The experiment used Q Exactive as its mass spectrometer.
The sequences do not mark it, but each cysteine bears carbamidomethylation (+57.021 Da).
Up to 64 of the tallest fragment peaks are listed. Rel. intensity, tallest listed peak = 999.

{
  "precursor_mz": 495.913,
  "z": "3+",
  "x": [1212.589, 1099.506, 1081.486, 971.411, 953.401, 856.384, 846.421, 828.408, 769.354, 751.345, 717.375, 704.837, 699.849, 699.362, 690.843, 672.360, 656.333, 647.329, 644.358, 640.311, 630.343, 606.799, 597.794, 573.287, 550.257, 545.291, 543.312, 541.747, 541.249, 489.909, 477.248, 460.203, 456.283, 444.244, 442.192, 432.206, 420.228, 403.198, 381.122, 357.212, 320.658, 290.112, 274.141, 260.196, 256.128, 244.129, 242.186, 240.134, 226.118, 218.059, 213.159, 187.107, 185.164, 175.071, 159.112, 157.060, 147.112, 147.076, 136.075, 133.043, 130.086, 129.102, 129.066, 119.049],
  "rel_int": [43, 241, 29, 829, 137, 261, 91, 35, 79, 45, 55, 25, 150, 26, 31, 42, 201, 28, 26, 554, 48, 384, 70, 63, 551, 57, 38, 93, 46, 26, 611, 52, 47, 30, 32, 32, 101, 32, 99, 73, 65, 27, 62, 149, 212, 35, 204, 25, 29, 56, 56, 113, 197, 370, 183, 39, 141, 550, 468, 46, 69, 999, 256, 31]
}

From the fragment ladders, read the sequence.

Precursor (3+) at m/z 495.913: neutral mass 1484.717 Da.

Series: y; read from: C-terminus; start: water plus a proton (19.018):
y1 147.112: +128.094 = K
y2 260.196: +113.084 = L/I
y3 420.228: +160.032 = C(+57.02)
y4 477.248: +57.020 = G
y5 640.311: +163.063 = Y
y6 769.354: +129.043 = E
y7 856.384: +87.030 = S
y8 971.411: +115.027 = D
y9 1099.506: +128.095 = K
y10 1212.589: +113.083 = L/I
Last y ion to whole peptide (MH+): 273.14 = unidentified residues

The b-ion series, read from the N-terminus, with a start of 1.007 (one proton):
b2 175.071: +174.064 = a mass that would fit S + S
b3 274.141: +99.070 = V
b ion 630.343: +356.202 = unidentified residues
b ion 717.375: +87.032 = S
b ion 846.421: +129.046 = E

So far the sequence reads [174.064]VLKDSEYGCLK, with masses in place of the unread parts. Mass does not tell L from I, so L stands for either.

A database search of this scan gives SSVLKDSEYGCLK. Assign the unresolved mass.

174.064: SS, 174.064 by calculation
Calculated mass 1484.718 Da; observed 1484.717 Da.

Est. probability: 99%
Identified fragments: 129.102 (y(1)-18), 130.086 (y(1)-17), 133.043 (immonium C(cam)), 136.075 (immonium Y), 147.076 (a(2)), 147.112 (y(1)), 157.060 (b(2)-18), 159.112 (internal SV-28), 175.071 (b(2)), 185.164 (internal VL-28), 187.107 (internal SV), 213.159 (internal VL), 218.059 (internal GC), 242.186 (y(2)-18), 244.129 (internal KD), 256.128 (b(3)-18), 260.196 (y(2)), 274.141 (b(3)), 320.658 (y(5)^2), 357.212 (internal LKD), 381.122 (internal YGC), 403.198 (y(3)-17), 420.228 (y(3)), 444.244 (internal LKDS), 456.283 (internal VLKD), 460.203 (internal KDSE), 477.248 (y(4)), 489.909 (parent-18^3), 541.249 (y(9)-18^2), 541.747 (y(9)-17^2), 550.257 (y(9)^2), 597.794 (y(10)-18^2), 606.799 (y(10)^2), 630.343 (b(6)), 640.311 (y(5)), 647.329 (y(11)-18^2), 656.333 (y(11)^2), 690.843 (y(12)-18^2), 699.362 (b(7)-18), 699.849 (y(12)^2), 717.375 (b(7)), 751.345 (y(6)-18), 769.354 (y(6)), 828.408 (b(8)-18), 846.421 (b(8)), 856.384 (y(7)), 953.401 (y(8)-18), 971.411 (y(8)), 1081.486 (y(9)-18), 1099.506 (y(9)), 1212.589 (y(10))